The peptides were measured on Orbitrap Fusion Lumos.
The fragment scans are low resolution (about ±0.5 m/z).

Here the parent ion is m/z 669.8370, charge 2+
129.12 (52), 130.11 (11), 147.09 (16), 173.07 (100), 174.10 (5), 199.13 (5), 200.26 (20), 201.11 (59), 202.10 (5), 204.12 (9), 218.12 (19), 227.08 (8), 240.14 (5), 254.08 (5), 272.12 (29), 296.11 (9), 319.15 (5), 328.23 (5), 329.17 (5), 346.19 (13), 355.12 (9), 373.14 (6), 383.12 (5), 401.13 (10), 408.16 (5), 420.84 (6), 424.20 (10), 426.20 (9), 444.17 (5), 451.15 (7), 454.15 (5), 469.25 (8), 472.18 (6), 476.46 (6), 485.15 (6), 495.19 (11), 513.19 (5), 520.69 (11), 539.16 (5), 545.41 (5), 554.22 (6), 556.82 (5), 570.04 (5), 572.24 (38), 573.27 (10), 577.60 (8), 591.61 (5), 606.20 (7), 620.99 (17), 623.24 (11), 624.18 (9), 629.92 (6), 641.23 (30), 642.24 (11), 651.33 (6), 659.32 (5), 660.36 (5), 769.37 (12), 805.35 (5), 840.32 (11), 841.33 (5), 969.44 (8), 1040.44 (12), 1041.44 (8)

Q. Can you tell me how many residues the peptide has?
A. 12 amino acid residues.

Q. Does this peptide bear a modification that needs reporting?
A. Yep: phosphorylation on S7.

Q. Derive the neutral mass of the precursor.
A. It comes to 1337.659 Da, via (m/z − 1.00728) × 2.

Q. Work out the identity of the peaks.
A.
ion	m/z
y1-18	129.12
y1	147.09
a2	173.07
b2	201.11
y2	218.12
b3-18	254.08
b3	272.12
y3-18	328.23
y3	346.19
a4	373.14
b4-18	383.12
b4	401.13
y8-98^2	420.84
a5	444.17
b5-18	454.15
b5	472.18
y10-98^2	520.69
y5-18	554.22
y5	572.24
y5 M+1	573.27
parent-98^2	620.99
y6-98	641.23
y6-98 M+1	642.24
y7-98	769.37
y8-98	840.32
y8-98 M+1	841.33
y9-98	969.44
y10-98	1040.44
y10-98 M+1	1041.44

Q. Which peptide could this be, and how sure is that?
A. {"SLAEAKS(ph)PEKAK": 0.99}

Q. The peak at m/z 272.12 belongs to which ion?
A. m/z 272.12 corresponds to b3, i.e. the first 3 residues (SLA), charge 1+.

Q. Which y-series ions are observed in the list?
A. y1, y2, y3 and y5.